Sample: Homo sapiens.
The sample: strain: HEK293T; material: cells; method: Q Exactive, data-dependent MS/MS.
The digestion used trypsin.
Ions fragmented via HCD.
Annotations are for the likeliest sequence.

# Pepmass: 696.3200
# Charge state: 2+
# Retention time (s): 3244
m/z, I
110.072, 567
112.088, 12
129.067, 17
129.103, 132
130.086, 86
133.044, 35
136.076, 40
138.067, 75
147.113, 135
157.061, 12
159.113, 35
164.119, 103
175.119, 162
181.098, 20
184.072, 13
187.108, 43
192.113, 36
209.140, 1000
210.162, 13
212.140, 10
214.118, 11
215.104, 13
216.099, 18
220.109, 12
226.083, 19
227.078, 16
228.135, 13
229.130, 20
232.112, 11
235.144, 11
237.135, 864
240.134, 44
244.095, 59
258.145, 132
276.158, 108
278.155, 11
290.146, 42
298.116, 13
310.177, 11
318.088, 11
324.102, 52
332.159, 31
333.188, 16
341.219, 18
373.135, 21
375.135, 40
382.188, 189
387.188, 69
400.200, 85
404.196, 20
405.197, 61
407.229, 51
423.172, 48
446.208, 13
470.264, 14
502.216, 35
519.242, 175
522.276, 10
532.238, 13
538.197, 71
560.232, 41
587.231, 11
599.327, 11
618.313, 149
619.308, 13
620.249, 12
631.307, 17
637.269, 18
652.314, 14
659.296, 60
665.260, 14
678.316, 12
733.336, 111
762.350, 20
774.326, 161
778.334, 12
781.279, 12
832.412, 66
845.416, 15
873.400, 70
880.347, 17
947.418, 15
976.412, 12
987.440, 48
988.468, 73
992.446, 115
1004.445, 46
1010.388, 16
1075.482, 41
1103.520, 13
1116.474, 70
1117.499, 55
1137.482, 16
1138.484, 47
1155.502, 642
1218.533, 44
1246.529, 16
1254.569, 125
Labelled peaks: 147.113 y1; 276.158 y2; 405.197 y3; 519.242 y4; 618.313 y5; 733.336 y6; 832.412 y7; 992.446 y8; 1155.502 y9; 1254.569 y10; 237.135 b2; 400.200 b3; 560.232 b4; 659.296 b5; 774.326 b6; 873.400 b7; 987.440 b8; 1116.474 b9; 129.103 y1-H2O; 130.086 y1-NH3; 258.145 y2-H2O; 387.188 y3-H2O; 502.216 y4-NH3; 1137.482 y9-H2O; 1138.484 y9-NH3; 382.188 b3-H2O; 209.140 a2; 532.238 a4; 631.307 a5; 187.108 internal VD-CO; 214.118 internal VN; 215.104 internal VD; 216.099 internal NE-CO; 226.083 internal NE-H2O; 244.095 internal NE; 324.102 internal YC(+57.02); 373.135 internal NEE; 375.135 internal C(+57.02)VD; 423.172 internal VYC(+57.02); 538.197 internal YC(+57.02)VD; 110.072 Imm-H; 133.044 Imm-C(cam); 136.076 Imm-Y
Peptide candidates: {"HVYC(+57.02)VDVNEEK": "high"}
Formula: C59H90N16O21S
Monoisotopic mass: 1390.6187 Da
Backbone bonds with an ion: 10 of 10
Source protein: Centrosome-associated protein 350 (CEP350, Q5VT06)
Location: 150-160
Taxon: Homo sapiens